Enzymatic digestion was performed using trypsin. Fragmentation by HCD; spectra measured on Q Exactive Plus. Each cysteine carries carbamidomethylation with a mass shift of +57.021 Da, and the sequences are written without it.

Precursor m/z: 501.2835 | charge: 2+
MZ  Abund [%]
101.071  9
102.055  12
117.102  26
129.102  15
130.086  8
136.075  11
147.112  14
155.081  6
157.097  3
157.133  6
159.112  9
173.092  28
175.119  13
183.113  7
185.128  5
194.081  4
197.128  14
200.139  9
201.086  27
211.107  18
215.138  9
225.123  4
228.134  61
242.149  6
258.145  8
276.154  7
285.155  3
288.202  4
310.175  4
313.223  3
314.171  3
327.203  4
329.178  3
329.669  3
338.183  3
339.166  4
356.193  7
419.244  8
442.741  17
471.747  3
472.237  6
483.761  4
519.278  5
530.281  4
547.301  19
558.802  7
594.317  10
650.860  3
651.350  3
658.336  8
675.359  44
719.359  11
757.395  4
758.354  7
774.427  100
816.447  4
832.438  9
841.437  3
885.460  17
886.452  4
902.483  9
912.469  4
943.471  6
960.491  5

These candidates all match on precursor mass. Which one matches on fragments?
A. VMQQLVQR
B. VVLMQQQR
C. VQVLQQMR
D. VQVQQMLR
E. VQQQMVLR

Choice D (VQVQQMLR).

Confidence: 99%
Annotated peaks: 175.119 -> y(1), 288.202 -> y(2), 419.244 -> y(3), 547.301 -> y(4), 675.359 -> y(5), 338.183 -> y(5)++, 774.427 -> y(6), 902.483 -> y(7), 228.134 -> b(2), 327.203 -> b(3), 658.336 -> y(5)-NH3, 329.669 -> y(5)-NH3++, 757.395 -> y(6)-NH3, 885.460 -> y(7)-NH3, 211.107 -> b(2)-NH3, 310.175 -> b(3)-NH3, 200.139 -> a(2), 356.193 -> int(QVQ), 101.071 -> immonium Q
Probably co-isolated: AEIAGVQLAEKDEK, charge 3, m/z 500.94; its peaks: 147.112 -> y(1), 201.086 -> b(2), 276.154 -> y(2), 314.171 -> b(3), 519.278 -> y(4), 719.359 -> y(6), 832.438 -> y(7), 960.491 -> y(8)